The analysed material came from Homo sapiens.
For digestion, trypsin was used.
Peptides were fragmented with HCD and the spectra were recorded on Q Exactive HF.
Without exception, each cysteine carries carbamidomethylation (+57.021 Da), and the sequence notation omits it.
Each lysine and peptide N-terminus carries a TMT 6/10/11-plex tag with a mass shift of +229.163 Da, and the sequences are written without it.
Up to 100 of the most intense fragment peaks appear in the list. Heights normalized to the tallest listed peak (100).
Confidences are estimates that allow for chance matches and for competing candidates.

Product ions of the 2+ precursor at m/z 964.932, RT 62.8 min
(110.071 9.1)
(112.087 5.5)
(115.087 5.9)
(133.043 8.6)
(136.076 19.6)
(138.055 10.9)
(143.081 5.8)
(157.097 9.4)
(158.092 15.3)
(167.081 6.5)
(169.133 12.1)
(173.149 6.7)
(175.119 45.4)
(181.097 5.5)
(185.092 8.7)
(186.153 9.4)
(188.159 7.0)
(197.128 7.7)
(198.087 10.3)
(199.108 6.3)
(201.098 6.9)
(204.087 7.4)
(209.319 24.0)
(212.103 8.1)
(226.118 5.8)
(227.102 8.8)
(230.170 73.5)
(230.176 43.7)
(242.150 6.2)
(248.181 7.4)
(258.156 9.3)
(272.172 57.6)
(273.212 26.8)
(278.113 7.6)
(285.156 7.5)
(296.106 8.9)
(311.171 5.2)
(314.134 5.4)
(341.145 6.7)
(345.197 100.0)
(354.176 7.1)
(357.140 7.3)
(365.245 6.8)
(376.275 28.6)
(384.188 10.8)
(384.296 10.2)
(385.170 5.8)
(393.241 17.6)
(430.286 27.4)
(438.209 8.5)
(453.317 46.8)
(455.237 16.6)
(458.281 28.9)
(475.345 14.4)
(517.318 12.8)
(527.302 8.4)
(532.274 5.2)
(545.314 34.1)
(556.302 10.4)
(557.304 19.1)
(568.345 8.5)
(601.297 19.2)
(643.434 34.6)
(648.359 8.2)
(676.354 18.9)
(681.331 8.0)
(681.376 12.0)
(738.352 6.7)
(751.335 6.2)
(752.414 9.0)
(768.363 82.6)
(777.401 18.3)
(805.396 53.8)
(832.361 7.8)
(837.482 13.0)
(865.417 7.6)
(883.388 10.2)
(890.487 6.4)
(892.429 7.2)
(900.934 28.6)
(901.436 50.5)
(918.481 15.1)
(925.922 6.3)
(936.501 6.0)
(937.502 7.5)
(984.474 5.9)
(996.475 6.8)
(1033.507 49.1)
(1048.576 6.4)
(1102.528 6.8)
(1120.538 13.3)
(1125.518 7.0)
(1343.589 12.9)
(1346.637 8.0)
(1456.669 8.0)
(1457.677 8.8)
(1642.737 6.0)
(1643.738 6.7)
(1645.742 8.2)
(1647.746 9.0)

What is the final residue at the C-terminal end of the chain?
Arginine, i.e. R.

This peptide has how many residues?
A total of 14 residues.

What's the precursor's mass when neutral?
Take the m/z, subtract 1.00728, multiply what remains by 2, and you get 1927.849 Da.

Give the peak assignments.
112.087: immonium R-NH3, 158.092: y1-NH3+, 175.119: y1+, 230.170: intact tag, 258.156: y2-CH4SO+, 314.134: int. SPE, 341.145: int. PEN, 345.197: b1+, 430.286: a2+, 458.281: b2+, 517.318: a3+, 527.302: b3-H2O+, 545.314: b3+, 648.359: a4+, 676.354: b4+, 777.401: a5+, 805.396: b5+, 832.361: y7-CH4SO+, 890.487: a6+, 918.481: b6+, 1033.507: b7+, 1102.528: b8-H2O+, 1120.538: b8+, 1346.637: b10+

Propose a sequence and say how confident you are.
* DISMEIDSPENM[+15.9949]M[+15.9949]R, very high, 99%

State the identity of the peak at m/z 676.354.
Ion b4+ is the peak at m/z 676.354: the first 4 residues (DISM), charge 1+.